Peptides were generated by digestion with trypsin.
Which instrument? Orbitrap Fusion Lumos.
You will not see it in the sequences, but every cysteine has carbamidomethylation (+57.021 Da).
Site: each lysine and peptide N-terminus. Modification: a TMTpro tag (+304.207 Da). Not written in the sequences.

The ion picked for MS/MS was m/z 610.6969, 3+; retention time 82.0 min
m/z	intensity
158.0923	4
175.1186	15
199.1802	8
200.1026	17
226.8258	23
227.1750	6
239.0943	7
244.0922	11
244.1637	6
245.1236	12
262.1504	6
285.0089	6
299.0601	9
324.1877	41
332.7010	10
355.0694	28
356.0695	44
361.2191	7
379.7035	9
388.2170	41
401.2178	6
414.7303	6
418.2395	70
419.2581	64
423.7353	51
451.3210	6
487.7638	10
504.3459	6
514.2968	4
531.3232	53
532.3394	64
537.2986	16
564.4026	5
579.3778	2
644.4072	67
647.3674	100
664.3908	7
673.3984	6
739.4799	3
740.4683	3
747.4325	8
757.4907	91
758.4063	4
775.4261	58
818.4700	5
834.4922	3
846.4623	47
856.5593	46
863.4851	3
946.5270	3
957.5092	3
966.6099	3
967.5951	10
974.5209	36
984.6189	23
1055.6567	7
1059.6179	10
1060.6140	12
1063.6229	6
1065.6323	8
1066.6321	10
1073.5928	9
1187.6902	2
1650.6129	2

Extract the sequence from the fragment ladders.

Neutral mass 1829.069 Da (precursor m/z 610.6969, 3+).

y ions in order from the C-terminus, measured from water plus a proton (19.018):
y1 175.1186: +156.1008 = R
y2 262.1504: +87.0318 = S
y3 361.2191: +99.0687 = V
y4 418.2395: +57.0204 = G
y5 531.3232: +113.0837 = L/I
y6 644.4072: +113.0840 = L/I
y7 757.4907: +113.0835 = L/I
y8 856.5593: +99.0686 = V
y9 984.6189: +128.0596 = Q
y10 1055.6567: +71.0378 = A
Last y ion to MH+: 774.42 = a gap (residues unknown)

With a proton (1.007) as the starting point, the b ladder from the N-terminus reads:
b1 419.2581: +418.2508 = N with the terminal +304.21
b2 532.3394: +113.0813 = L/I
b3 647.3674: +115.0280 = D
b4 775.4261: +128.0587 = Q
b5 846.4623: +71.0362 = A
b6 974.5209: +128.0586 = Q
b7 1073.5928: +99.0719 = V

The spectrum is assigned to NLDQAQVILLGVSR, calculated mass 1829.070 Da. The steps do not tell L from I, so the letters chosen there are not shown by the ladders.

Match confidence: 99%
Ions assigned: 175.1186 y1 +R, 262.1504 y2 +S, 361.2191 y3 +V, 418.2395 y4 +G, 531.3232 y5 +L, 644.4072 y6 +L, 757.4907 y7 +I, 856.5593 y8 +V, 984.6189 y9 +Q, 1055.6567 y10 +A, 419.2581 b1 +N, 532.3394 b2 +L, 647.3674 b3 +D, 775.4261 b4 +Q, 846.4623 b5 +A, 974.5209 b6 +Q, 1073.5928 b7 +V, 158.0923 y1-NH3, 245.1236 y2-NH3, 401.2178 y4-NH3, 514.2968 y5-NH3, 739.4799 y7-H2O, 740.4683 y7-NH3, 966.6099 y9-H2O, 967.5951 y9-NH3, 758.4063 b4-NH3, 504.3459 a2, 747.4325 a4, 818.4700 a5, 946.5270 a6, 199.1802 int(IL-CO), 200.1026 int(QA), 227.1750 int(IL), 244.0922 int(DQ)